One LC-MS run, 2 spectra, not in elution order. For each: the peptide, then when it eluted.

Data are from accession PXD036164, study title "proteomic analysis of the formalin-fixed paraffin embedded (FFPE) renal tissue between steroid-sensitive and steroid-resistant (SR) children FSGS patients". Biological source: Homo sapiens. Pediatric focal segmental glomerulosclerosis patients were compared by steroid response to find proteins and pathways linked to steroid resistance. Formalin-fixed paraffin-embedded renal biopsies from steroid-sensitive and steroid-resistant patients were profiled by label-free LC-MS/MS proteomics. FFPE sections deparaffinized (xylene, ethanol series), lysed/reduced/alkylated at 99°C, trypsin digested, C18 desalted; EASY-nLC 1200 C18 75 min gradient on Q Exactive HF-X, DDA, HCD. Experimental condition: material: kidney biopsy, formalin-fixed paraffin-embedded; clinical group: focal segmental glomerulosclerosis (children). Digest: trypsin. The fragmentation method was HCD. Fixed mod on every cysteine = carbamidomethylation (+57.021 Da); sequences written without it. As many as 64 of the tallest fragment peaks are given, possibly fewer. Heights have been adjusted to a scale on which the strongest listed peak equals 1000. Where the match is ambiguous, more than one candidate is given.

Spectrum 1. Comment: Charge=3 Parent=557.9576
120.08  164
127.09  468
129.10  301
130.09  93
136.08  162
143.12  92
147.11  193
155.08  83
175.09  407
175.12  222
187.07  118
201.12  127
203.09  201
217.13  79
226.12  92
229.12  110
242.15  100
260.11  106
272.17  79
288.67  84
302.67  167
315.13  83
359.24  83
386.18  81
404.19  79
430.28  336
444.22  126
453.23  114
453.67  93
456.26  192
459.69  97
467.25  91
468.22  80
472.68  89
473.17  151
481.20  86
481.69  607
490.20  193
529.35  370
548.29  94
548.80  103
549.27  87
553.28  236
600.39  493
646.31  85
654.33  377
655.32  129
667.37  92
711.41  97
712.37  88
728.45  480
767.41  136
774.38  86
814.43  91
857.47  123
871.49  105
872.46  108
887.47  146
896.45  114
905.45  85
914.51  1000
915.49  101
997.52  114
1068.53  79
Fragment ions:
- 175.12: y1 +R
- 553.28: y5
- 654.33: y6 +T
- 767.41: y7 +I
- 896.45: y8 +E
- 997.52: y9 +T
- 1068.53: y10 +A
- 226.12: b2 +PQ
- 302.67: b5^2+ +QLH
- 905.45: b8 +ATE
- 453.23: b8^2+
- 444.22: b8-H2O^2+
- 120.08: imm(F)
Putative IDs:
- PQQLHATEITSSGFR - very high, 99%
Retention time: 20.7 min

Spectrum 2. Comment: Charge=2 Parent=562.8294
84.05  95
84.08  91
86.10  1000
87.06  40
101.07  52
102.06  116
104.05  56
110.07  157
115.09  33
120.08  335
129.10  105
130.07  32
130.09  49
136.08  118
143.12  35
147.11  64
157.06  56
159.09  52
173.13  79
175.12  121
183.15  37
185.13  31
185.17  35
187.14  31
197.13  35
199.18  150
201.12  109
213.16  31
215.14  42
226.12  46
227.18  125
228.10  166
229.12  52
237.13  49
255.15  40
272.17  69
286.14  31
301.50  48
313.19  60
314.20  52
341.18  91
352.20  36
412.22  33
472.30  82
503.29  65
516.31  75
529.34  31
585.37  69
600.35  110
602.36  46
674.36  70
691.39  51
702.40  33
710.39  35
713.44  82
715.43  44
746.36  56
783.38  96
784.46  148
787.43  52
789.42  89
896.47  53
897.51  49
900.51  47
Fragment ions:
- 175.12: y1 +R
- 272.17: y2 +P
- 585.37: y5 +ISL
- 713.44: y6 +Q
- 784.46: y7 +A
- 157.06: b1 +(+27.99)-Q
- 228.10: b2 +A
- 341.18: b3 +L
- 412.22: b4 +A
- 255.15: y2-NH3
- 313.19: a3
- 84.05: imm(Q-NH3)
- 86.10: imm(L/I)
- 101.07: imm(Q)
Putative IDs:
- (+27.99)-QALAQISLPR - high, 90%
Retention time: 48.0 min